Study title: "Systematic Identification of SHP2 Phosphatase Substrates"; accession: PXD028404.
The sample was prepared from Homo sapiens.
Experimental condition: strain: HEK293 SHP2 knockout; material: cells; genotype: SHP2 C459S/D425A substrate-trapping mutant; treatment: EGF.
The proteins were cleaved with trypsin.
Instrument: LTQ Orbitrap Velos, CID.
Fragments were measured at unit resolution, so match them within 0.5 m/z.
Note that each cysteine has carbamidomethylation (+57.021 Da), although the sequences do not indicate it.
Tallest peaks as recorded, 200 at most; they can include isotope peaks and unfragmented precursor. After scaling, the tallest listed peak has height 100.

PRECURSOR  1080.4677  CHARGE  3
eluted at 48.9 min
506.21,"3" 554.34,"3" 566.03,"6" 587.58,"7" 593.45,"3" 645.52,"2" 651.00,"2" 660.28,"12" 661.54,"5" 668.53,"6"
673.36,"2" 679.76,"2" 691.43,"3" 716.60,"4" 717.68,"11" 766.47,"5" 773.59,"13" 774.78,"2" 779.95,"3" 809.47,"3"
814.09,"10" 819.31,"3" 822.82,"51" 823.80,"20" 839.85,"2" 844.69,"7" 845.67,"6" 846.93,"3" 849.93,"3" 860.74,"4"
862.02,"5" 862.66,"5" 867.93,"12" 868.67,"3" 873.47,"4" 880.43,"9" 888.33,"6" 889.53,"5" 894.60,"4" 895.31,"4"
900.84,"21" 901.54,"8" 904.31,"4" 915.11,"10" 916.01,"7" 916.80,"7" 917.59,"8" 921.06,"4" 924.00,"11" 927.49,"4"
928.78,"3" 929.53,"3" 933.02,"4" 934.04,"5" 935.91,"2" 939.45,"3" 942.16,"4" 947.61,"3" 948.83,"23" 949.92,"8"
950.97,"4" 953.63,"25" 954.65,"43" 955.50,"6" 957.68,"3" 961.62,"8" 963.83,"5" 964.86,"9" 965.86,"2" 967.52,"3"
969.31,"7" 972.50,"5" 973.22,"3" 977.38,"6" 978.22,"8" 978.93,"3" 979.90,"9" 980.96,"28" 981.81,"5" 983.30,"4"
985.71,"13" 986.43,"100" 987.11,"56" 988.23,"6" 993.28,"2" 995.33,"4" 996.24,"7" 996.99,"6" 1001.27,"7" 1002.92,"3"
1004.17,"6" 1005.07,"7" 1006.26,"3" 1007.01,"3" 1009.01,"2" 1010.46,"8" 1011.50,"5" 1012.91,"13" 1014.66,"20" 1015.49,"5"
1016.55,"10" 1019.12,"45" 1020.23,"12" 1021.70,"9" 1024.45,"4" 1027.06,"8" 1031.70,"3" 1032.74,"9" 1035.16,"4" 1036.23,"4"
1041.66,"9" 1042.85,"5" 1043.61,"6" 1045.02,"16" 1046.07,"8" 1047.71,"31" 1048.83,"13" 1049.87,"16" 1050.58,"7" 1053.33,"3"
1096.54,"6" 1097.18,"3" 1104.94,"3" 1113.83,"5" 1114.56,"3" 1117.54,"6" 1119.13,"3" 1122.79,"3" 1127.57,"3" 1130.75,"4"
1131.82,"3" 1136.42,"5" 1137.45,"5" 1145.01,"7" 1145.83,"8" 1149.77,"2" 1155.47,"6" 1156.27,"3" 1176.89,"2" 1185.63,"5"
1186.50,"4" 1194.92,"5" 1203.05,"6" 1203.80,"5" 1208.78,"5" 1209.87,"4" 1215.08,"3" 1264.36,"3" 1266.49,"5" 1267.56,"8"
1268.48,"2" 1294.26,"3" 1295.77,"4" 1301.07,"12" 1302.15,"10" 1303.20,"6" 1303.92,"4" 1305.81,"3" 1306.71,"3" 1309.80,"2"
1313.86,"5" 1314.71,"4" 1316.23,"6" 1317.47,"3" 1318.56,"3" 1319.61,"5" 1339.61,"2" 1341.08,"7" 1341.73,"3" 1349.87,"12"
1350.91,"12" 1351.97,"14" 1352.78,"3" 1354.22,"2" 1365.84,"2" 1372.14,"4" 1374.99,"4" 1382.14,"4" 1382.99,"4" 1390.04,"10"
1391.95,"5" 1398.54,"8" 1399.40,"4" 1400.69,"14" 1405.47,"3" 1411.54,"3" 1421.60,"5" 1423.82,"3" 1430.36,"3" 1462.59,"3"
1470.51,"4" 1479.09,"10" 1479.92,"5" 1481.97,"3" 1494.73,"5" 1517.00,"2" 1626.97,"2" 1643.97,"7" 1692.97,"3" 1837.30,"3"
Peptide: IAPCPS[+79.9663]QDSLYS[+79.9663]DPLDSTSAQAGEGVQRK isolated at M+2
Certainty: 0.35
Not ruled out: IAPCPS[+79.9663]QDSLY[+79.9663]SDPLDSTSAQAGEGVQRK isolated at M+2 (0.35); IAPCPS[+79.9663]QDS[+79.9663]LYSDPLDSTSAQAGEGVQRK isolated at M+2 (0.10); IAPCPSQDS[+79.9663]LYS[+79.9663]DPLDSTSAQAGEGVQRK isolated at M+2 (0.05)
Protein match: Docking protein 1 (DOK1, Q99704)
Fragment annotation (top candidate): 717.68 [y14++]; 773.59 [y7]; 774.78 [y7 isotope]; 822.82 [y16++]; 880.43 [y17++]; 972.50 [y9]; 986.43 [y26+++]; 1043.61 [y10]; 1045.02 [y19++]; 1301.07 [y24-H3PO4++]; 1349.87 [y25-H3PO4++ or y24++]; 1479.09 [y26++]